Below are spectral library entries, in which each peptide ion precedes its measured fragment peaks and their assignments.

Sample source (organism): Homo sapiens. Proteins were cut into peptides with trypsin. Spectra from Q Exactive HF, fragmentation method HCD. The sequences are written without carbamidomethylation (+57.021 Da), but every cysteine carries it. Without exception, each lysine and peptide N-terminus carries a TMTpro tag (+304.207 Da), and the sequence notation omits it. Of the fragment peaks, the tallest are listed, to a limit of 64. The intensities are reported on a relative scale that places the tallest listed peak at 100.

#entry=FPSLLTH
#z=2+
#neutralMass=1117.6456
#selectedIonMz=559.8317
963.588,2 (b6)
865.455,3
862.538,11 (b5)
749.453,29 (b4)
736.411,3
731.439,7 (b4-H2O)
729.430,3
721.457,11 (a4)
667.379,5 (y6)
665.454,4
636.368,22 (b3)
618.358,10 (b3-H2O)
608.373,2 (a3)
589.343,10
582.363,5
552.369,15
452.284,50 (b1)
451.320,16
442.274,34
433.732,7
433.232,7
424.288,10 (a1)
424.187,2
418.298,3
414.279,8
370.209,4 (y3)
368.709,3
354.711,5
323.225,2
309.683,2
305.215,12 (intact tag)
303.273,4
298.176,4 (int(PSL))
295.174,10
295.144,2
284.683,2
281.177,2
280.166,3 (int(PSL-H2O))
277.155,6
277.118,4
267.149,3
257.125,28 (y2)
249.160,8
249.123,2
239.114,19 (y2-H2O)
235.120,3
233.181,4
233.165,4
232.177,2
230.171,6
221.641,5
213.098,2
207.643,3
202.108,7
196.071,2
195.088,4
175.119,4
167.093,2
156.077,100 (y1)
136.076,7
123.117,5
120.086,2
120.081,62 (imm(F))
110.072,61 (imm(H))
$$$$
Probability: 95%

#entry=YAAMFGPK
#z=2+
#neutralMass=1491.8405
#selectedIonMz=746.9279
1339.807,7
1338.824,11
1337.779,7
1332.710,87
1331.712,38
1314.692,4
1260.674,6
1188.642,11
1090.616,3
1025.579,21 (y7)
977.537,22
954.541,19 (y6)
945.486,30 (b6)
888.546,5
888.461,41 (b5)
883.505,24 (y5)
880.485,6
860.469,16 (a5)
846.521,4
793.401,4
777.514,5
775.464,5
752.464,57 (y4)
741.394,69 (b4)
725.955,7
723.368,6
722.365,4
713.397,13 (a4)
610.353,82 (b3)
605.396,100 (y3)
595.332,4
592.327,7
591.328,4
587.385,4 (y3-H2O)
582.358,12 (a3)
548.373,81 (y2)
539.315,57 (b2)
518.328,4
517.367,10
511.321,8 (a2)
508.341,7
468.278,75 (b1)
451.320,35 (y1)
445.256,8
444.258,6
440.283,30 (a1)
419.258,4
418.298,3
404.283,20
390.245,3
388.288,15
388.236,7
387.236,5
376.287,7
305.215,46 (intact tag)
305.195,4
233.181,38
232.177,15
230.171,23
179.170,10
178.167,4
176.160,4
148.076,4
120.081,4 (imm(F))
$$$$
Probability: 99%

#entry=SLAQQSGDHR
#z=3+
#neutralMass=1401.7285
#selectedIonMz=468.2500
827.377,4 (y7)
810.351,6 (y7-NH3)
793.326,4
792.342,2
704.427,12 (b4)
699.317,14 (y6)
682.293,7 (y6-NH3)
681.308,4 (y6-H2O)
676.432,3 (a4)
664.282,2
593.394,5
576.368,53 (b3)
571.259,26 (y5)
553.249,3 (y5-H2O)
548.374,7 (a3)
505.331,88 (b2)
498.195,2
487.322,11 (b2-H2O)
484.226,9 (y4)
477.336,14 (a2)
451.321,4
442.274,2
440.284,4
427.205,2 (y3)
397.667,2
392.247,51 (b1)
392.217,2
374.236,10
370.136,2
364.252,3 (a1)
341.651,3 (y6-NH3²⁺)
323.225,4
312.178,100 (y2)
312.156,2
305.214,12 (intact tag)
303.266,2
295.152,3 (y2-NH3)
294.168,7 (y2-H2O)
288.687,6
286.133,4 (y5²⁺)
277.141,4
252.146,3
240.098,5
239.114,2
233.181,3
230.171,3
212.943,5
212.930,4
212.103,3
200.103,8 (int(AQ))
183.077,2
175.119,26 (y1)
172.097,3
158.093,3 (y1-NH3)
156.593,3 (y2²⁺)
156.077,2
155.093,2
154.086,8
146.093,2
116.071,2
112.087,3 (imm(R-NH3))
110.072,20 (imm(H))
102.055,3
101.071,34 (imm(Q))
$$$$
Probability: 99%

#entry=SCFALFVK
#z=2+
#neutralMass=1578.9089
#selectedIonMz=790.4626
1426.798,100
1425.800,61
1424.817,7
1420.874,19
1419.866,16
1408.774,7
1351.752,9
1276.719,5
1189.682,8
1130.607,22
1129.611,8 (b7)
1033.650,5
1031.541,38
1030.538,19 (b6)
1029.655,5
1003.542,10
1002.539,4 (a6)
975.625,4
962.608,4
932.548,5
884.472,45
883.469,34 (b5)
882.584,9 (y5+i)
881.581,8 (y5)
855.473,7 (a5)
815.537,5
811.546,14
810.541,13 (y4)
770.384,39 (b4)
765.485,10
742.387,7 (a4)
699.347,19 (b3)
697.458,28 (y3)
679.456,6
678.453,6
671.353,9 (a3)
650.463,5
619.414,10
606.381,5
592.329,7
552.278,14 (b2)
550.389,28 (y2)
548.374,25
536.374,5
531.383,10
524.283,5 (a2)
465.338,6
451.321,80 (y1)
418.299,31
406.263,6
404.283,4
392.247,23 (b1)
390.304,9
388.288,8
379.143,8 (int(CFA))
364.252,4 (a1)
305.215,36 (intact tag)
297.202,7
233.181,18
230.171,54
179.170,5
173.150,12
120.081,6 (imm(F))
110.072,5
$$$$
Probability: 99%